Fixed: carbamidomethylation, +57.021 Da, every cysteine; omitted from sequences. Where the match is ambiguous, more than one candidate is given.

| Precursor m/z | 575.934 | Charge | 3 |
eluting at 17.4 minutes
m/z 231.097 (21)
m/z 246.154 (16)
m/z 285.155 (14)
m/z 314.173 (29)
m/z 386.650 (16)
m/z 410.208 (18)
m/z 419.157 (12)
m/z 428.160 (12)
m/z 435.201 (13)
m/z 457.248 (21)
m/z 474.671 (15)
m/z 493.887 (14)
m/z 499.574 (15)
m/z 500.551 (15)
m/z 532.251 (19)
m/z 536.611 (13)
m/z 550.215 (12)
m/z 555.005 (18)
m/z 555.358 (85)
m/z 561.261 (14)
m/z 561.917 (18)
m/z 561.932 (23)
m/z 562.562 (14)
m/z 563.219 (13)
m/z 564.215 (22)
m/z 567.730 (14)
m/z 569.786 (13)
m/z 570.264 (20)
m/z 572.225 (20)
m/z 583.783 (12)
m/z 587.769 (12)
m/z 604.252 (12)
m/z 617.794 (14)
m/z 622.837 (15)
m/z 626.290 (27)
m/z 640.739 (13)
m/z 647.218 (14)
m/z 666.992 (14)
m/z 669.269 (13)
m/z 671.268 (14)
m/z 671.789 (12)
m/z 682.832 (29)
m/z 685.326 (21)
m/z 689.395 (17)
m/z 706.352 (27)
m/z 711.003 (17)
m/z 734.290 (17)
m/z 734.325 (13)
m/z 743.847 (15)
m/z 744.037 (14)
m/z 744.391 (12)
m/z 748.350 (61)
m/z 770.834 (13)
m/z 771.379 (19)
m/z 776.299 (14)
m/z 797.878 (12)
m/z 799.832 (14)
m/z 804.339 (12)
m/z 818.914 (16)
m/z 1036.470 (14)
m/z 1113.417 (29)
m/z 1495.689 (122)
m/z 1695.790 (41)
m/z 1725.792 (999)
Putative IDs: {"TEMIAYAESHGIPIR with a calcium ion in place of two protons (+37.947 Da); the site is not settled": "40%"}
Neutral mass: 1724.780 Da
Peak annotations:
- 231.10: b2
- 555.36: y5
- 570.26: precursor-NH3(3+)
- 626.29: y11(2+)
- 671.27: b12(2+)
- 682.83: y12(2+)
- 748.35: y13(2+)
- 1495.69: y13
- 1725.79: precursor

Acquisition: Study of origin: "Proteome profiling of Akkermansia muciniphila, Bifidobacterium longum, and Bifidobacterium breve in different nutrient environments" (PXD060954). The sample analysed here came from Akkermansia muciniphila ATCC BAA-835. Experimental condition: strain: ATCC BAA-835; treatment: monoculture; medium: BHI base medium; material: cell pellet; time: 24 h. The digesting enzyme was trypsin. The peptides were measured on timsTOF Pro.